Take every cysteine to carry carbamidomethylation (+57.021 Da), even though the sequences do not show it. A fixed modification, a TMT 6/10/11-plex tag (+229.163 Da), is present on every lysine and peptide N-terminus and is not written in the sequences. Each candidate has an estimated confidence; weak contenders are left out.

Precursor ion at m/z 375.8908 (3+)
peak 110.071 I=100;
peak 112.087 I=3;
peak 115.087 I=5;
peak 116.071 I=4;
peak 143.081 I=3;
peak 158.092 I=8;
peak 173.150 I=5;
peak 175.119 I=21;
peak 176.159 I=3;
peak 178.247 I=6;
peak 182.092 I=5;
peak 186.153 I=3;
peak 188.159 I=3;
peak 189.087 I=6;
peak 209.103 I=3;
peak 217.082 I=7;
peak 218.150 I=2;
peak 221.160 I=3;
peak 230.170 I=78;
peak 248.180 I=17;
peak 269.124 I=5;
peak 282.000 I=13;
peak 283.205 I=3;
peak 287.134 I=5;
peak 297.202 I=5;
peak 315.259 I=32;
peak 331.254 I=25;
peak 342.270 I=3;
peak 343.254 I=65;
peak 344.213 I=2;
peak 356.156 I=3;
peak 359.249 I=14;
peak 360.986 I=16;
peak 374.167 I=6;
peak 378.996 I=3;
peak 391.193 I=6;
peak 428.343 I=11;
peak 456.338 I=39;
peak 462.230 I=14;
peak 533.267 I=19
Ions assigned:
immonium H: 110.071
immonium R-NH3: 112.087
int(AA-CO): 115.087
int(AA): 143.081
y1-NH3: 158.092
y1: 175.119
int(SE-CO): 189.087
int(HA): 209.103
int(SE): 217.082
intact tag: 230.170
y2-NH3: 287.134
b3 2+: 297.202
a1: 315.259
b1: 343.254
y3-NH3: 374.167
y3: 391.193
a2: 428.343
b2: 456.338
y4: 462.230
y5: 533.267
Proposed sequence: LIHAASER
ID confidence: 0.99
Modifications: only the fixed ones
Precursor mass error: +0.1 ppm
Intensity explained: 76%
Backbone bonds with an ion: 6 of 7
Source protein: Ubiquitin-associated domain-containing protein 1 (UBAC1, Q9BSL1)
Position in protein: 63-70
Precursor neutral mass: 1124.651 Da
Residues whose order the peaks leave open: S6-E7

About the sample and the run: Species of origin: Homo sapiens. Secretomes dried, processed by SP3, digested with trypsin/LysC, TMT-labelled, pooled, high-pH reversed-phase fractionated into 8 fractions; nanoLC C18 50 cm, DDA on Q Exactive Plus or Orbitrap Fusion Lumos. Recorded for this sample: material: secretome (cell culture supernatant). Protease used: trypsin.